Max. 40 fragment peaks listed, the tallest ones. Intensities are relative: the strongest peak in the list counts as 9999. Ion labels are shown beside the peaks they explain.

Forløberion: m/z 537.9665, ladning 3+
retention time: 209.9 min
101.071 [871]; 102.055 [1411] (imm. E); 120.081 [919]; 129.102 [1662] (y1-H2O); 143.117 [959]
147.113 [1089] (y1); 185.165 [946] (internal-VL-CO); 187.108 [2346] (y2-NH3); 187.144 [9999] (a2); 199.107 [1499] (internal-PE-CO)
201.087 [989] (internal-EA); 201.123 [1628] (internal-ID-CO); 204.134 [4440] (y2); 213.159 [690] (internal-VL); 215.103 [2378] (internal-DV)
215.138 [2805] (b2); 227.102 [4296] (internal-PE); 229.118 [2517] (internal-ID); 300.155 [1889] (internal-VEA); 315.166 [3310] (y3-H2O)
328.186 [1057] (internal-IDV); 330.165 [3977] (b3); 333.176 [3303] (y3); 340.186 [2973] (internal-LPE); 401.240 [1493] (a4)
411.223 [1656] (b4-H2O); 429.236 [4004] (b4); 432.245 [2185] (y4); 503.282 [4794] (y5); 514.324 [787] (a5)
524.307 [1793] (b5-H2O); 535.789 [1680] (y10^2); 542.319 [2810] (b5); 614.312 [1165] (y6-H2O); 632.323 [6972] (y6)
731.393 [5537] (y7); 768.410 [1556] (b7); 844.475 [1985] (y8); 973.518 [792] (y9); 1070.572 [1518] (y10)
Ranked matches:
- TIDVLPEIVEAVEGK	0.99
Modified residues: none
Protein match: 2-Hydroxyacid oxidase 1 (HAO1, Q9UJM8)
Order not fixed by the main ion series: T1-I2

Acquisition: The sample was obtained from Homo sapiens. The sample: method: Q Exactive, LC-MS/MS. Fragmented using HCD.